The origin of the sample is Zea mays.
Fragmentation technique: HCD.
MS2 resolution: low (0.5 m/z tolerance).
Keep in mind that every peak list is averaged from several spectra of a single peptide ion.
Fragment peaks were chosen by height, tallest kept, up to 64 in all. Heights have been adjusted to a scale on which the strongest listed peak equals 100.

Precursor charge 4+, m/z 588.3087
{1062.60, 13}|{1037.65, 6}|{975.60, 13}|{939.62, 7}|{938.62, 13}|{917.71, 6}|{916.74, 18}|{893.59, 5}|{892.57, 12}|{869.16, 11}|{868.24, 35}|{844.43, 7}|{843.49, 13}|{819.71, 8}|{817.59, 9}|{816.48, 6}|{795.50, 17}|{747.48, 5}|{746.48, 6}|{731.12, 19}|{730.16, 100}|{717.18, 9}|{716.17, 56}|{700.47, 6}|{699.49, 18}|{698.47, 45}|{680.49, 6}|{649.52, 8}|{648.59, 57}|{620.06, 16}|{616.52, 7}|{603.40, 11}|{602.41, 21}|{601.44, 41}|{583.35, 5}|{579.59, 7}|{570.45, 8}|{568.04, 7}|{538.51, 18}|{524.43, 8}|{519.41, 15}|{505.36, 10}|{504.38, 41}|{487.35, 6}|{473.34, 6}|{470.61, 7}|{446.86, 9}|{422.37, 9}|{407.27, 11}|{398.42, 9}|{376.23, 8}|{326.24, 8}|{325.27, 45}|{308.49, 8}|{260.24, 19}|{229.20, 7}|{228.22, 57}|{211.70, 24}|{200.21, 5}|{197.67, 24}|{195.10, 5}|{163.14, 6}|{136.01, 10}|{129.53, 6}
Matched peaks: 407.27 (y3+ +PYK), 504.38 (y4+ +P), 601.44 (y5+ +P), 698.47 (y6+ +P), 795.50 (y7+ +P), 398.42 (y7++), 892.57 (y8+ +P), 446.86 (y8++), 819.71 (y14++), 868.24 (y15++ +P), 916.74 (y16++ +P), 228.22 (b2+ +RA), 325.27 (b3+ +P), 163.14 (b3++), 422.37 (b4+ +P), 211.70 (b4++), 519.41 (b5+ +P), 260.24 (b5++), 616.52 (b6+ +P), 938.62 (b9+ +PPQ), 538.51 (b10++ +H), 620.06 (b11++ +Y), 648.59 (b12++ +G), 730.16 (b13++ +Y), 487.35 (y4-NH3+), 583.35 (y5-H2O+), 680.49 (y6-H2O+), 1037.65 (y9-H2O+), 200.21 (a2+), 136.01 (Imm-Y), 505.36 (y4+ M+1), 602.41 (y5+ M+1), 699.49 (y6+ M+1), 893.59 (y8+ M+1), 939.62 (b9+ M+1)
Possible peptides: {"RAPPPPPPQHYGYPPPPPPYK": "99%"}
Mods: none
Formula: C115H160N28O26
Backbone bonds with an ion: 16 of 20
Order taken from the database: R1-A2, P8-Q9, P19-K21